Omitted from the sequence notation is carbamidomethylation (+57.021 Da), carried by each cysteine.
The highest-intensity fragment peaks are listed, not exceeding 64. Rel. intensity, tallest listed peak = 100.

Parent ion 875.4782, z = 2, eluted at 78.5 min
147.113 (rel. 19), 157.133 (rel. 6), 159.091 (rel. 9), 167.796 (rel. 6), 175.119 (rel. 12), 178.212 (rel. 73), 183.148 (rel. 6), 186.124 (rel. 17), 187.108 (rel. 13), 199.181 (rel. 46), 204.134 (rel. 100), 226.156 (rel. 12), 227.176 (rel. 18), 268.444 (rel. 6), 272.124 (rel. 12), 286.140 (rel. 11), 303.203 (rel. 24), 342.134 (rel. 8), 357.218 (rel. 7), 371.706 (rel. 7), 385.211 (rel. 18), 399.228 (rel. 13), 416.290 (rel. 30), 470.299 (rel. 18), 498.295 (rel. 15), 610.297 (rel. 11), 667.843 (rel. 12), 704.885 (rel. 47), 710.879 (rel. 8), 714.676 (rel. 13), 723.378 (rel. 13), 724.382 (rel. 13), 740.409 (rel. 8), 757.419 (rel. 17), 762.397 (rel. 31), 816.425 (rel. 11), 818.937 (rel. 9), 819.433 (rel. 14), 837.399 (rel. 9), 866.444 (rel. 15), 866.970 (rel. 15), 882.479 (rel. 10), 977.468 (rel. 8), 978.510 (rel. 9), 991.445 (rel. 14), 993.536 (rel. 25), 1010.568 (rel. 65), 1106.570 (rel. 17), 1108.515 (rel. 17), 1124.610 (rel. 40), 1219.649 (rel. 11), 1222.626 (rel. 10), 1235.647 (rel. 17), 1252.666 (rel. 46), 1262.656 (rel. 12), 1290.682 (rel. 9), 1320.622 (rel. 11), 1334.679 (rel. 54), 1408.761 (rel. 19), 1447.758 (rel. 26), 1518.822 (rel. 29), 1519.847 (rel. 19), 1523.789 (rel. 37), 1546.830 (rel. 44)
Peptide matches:
1. LLDGVQNPRPEDLVGK [99%]
Modifications: none | Elemental formula: C76H128N22O25 | Monoisotopic mass: 1748.9421 Da | Precursor mass error: -0.1 ppm | Backbone bonds with an ion: 13 of 15 | Measured neutral mass: 1748.942 Da | Specificity: one end was not made by the enzyme
Interpreted peaks:
  147.113 y1
  186.124 y2-H2O
  187.108 y2-NH3
  199.181 a2
  204.134 y2
  227.176 b2
  272.124 int DGV
  286.140 int LDG
  303.203 y3
  342.134 int PED
  385.211 int LDGV
  399.228 b4
  416.290 y4
  470.299 a5
  498.295 b5
  667.843 b12^2
  704.885 y13^2
  723.378 b7-NH3
  724.382 b13^2
  757.419 y7
  762.397 y14^2
  818.937 y15^2
  819.433 b8-H2O
  866.970 p-NH3^2
  1010.568 y9
  1124.610 y10
  1219.649 b11
  1235.647 y11-NH3
  1252.666 y11
  1334.679 b12
  1408.761 y13
  1447.758 b13
  1523.789 y14
  1546.830 b14

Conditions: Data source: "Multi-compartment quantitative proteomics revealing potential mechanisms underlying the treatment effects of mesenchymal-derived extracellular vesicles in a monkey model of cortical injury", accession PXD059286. The sample was taken from Macaca mulatta. High Select depletion of abundant plasma proteins, detergent-cocktail extraction, precipitation and on-pellet trypsin digestion (SEPOD); nano-LC on 65 cm CSH C18 column, 180 min gradient, Orbitrap Fusion Lumos DDA, 240k MS1, HCD MS2 in Orbitrap. Conditions of this sample: material: depleted plasma; health: cortical injury of primary motor cortex; time: 14 days after injury (before second infusion). Proteolysis: trypsin. Tandem mass spectra were obtained on Orbitrap Fusion Lumos by means of HCD fragmentation.